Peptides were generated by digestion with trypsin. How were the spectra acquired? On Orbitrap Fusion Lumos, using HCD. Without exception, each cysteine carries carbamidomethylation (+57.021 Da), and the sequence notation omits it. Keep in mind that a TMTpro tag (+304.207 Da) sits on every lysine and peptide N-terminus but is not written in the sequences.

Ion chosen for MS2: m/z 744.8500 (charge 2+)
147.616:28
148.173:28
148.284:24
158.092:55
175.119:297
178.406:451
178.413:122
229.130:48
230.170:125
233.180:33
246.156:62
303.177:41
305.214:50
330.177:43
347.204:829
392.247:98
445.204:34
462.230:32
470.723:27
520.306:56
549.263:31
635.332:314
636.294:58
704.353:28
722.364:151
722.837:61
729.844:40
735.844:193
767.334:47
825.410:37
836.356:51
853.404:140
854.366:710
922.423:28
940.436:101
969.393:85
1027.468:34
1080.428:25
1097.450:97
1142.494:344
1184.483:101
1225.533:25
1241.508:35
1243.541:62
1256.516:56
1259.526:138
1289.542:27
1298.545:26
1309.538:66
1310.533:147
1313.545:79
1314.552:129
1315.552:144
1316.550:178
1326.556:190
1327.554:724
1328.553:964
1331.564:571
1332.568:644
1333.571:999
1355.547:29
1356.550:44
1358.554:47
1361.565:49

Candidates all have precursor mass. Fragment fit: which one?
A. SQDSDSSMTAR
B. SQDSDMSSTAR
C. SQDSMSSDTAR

Answer C: SQDSMSSDTAR.

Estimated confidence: very strong, 99%
Annotation: 158.092: y(1)-NH3, 175.119: y(1), 229.130: y(2)-NH3, 246.156: y(2), 305.214: cleaved tag, 330.177: y(3)-NH3, 347.204: y(3), 392.247: b(1), 445.204: y(4)-NH3, 462.230: y(4), 520.306: b(2), 549.263: y(5), 635.332: b(3), 636.294: y(6), 704.353: b(4)-H2O, 722.364: b(4), 735.844: parent-H2O(2+), 767.334: y(7), 825.410: a(5), 836.356: y(8)-H2O, 853.404: b(5), 854.366: y(8), 922.423: b(6)-H2O, 940.436: b(6), 969.393: y(9), 1027.468: b(7), 1080.428: y(10)-NH3, 1097.450: y(10), 1142.494: b(8), 1225.533: b(9)-H2O, 1243.541: b(9)